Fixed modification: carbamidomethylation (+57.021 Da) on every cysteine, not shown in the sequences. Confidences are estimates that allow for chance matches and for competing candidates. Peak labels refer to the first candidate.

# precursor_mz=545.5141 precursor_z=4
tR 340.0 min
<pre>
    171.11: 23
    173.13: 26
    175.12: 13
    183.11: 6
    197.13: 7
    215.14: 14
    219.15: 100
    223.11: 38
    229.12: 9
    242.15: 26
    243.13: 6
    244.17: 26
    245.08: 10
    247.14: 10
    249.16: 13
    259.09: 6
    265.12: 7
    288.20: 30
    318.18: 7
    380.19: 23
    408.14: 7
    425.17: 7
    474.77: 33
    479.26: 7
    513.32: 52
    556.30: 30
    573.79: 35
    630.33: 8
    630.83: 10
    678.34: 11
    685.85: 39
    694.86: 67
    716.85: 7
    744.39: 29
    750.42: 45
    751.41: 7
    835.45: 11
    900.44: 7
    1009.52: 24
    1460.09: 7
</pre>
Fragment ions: 175.12 y1; 288.20 y2; 513.32 y4; 835.45 y7; 474.77 y8²⁺; 556.30 y9²⁺; 678.34 y11²⁺; 900.44 y15²⁺; 223.11 a2; 408.14 int. DEY
Match: SYEETTIDEYLANHPQLR
Probability correct: 90%
Elemental formula: C95H143N25O34 | Precursor mass error: +2.0 ppm | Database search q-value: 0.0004 | Source protein: ATP synthase subunit d, mitochondrial (TRIADDRAFT_36784, B3SCZ7) | Position in protein: 125-142

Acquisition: Derived from Trichoplax sp. H2. Sample details: material: whole animals. The peptides result from digestion with trypsin. Recorded with HCD fragmentation (instrument: Q Exactive).